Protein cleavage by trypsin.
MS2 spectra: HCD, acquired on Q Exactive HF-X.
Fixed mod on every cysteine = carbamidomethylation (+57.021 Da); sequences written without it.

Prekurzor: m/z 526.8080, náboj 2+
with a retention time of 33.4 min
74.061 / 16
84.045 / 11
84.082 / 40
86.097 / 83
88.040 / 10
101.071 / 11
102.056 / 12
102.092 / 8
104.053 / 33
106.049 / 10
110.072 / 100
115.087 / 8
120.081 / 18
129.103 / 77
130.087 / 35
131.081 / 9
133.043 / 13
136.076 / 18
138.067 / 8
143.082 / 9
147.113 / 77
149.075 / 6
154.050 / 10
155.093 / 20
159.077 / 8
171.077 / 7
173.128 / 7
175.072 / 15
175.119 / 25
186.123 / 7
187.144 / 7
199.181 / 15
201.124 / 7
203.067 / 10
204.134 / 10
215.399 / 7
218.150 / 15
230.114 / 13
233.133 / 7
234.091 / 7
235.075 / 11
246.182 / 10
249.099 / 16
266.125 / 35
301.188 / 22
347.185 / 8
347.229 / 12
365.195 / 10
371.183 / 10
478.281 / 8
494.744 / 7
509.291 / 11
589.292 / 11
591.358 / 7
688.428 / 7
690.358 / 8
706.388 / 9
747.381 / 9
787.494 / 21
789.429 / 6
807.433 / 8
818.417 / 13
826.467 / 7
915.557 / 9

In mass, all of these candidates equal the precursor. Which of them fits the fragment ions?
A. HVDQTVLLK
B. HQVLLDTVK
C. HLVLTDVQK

B - HQVLLDTVK.

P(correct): 99%
Fragment annotation:
  74.061 T immonium
  84.045 Q-NH3 immonium
  84.082 K-NH3 immonium
  86.097 L/I immonium
  88.040 D immonium
  101.071 Q immonium
  110.072 H immonium
  129.103 y1-H2O
  130.087 y1-NH3
  147.113 y1
  173.128 TV-CO internal
  201.124 TV internal
  246.182 y2
  249.099 b2-NH3
  266.125 b2
  347.185 b3-H2O
  347.229 y3
  365.195 b3
  478.281 b4
  591.358 b5
  688.428 y6
  706.388 b6
  787.494 y7
  789.429 b7-H2O
  807.433 b7
  915.557 y8